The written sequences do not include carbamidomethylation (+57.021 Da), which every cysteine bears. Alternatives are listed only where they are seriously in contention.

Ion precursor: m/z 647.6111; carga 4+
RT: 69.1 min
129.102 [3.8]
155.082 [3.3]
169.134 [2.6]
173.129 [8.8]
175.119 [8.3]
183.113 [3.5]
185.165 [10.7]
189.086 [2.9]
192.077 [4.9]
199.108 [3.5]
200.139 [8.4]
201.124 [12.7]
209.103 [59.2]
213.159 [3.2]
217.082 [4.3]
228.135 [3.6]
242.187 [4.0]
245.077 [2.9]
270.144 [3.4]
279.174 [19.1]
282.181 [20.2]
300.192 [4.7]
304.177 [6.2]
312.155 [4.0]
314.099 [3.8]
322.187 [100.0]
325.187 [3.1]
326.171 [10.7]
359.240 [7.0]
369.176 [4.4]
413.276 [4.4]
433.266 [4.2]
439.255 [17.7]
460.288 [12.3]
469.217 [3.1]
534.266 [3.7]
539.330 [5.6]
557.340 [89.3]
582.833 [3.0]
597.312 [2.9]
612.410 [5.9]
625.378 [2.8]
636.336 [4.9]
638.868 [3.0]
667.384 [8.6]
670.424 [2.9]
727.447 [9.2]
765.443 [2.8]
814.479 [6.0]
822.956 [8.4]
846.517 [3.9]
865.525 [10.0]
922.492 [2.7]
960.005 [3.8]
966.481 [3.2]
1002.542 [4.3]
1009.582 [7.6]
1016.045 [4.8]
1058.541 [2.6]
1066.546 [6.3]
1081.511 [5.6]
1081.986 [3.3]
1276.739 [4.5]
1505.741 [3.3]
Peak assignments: y1+ at 175.119 | y3+ at 359.240 | y4+ at 460.288 | y5+ at 557.340 | y5++ at 279.174 | y6+ at 670.424 | y7+ at 727.447 | y8+ at 814.479 | y10+ at 1058.541 | b2+ at 201.124 | b3+ at 300.192 | b4+ at 413.276 | b6+ at 612.410 | b8+ at 846.517 | b9+ at 1009.582 | b12+ at 1276.739 | b12++ at 638.868 | b13++ at 667.384 | b15++ at 765.443 | b16++ at 822.956 | b20++ at 1016.045 | y5-H2O+ at 539.330 | b2-H2O+ at 183.113 | b3-H2O+ at 282.181 | a2+ at 173.129 | int PG at 155.082 | int VI-CO at 185.165 | int ES-CO at 189.086 | int PT at 199.108 | int KA at 200.139 | int VI at 213.159 | int ES at 217.082 | int GIG at 228.135 | int IK at 242.187 | int DE at 245.077 | int PTA at 270.144 | int PVD at 312.155 | int PGIG at 325.187 | int GPVD at 369.176 | int APHY at 469.217
Leading candidate: VTVIKAPHYPGIGPVDESGIPTAIR
Conf.: 99%
Lower-ranked matches: n/a
Molecular formula: C118H191N31O34
Calculated monoisotopic mass: 2586.4170 Da
Matched intensity: 55%
Source protein: Sorbin and SH3 domain-containing protein 2 (SORBS2, O94875)
Organism: Homo sapiens
Precursor neutral mass: 2586.415 Da

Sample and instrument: Sample from Homo sapiens. Experimental condition: clinical group: histologically normal; time: fetal; material: heart; extract: basic reversed-phase peptide fractionation; method: basic reversed-phase fractionation, LTQ Orbitrap Elite; fraction: 21. Protease: trypsin. Fragmented by HCD.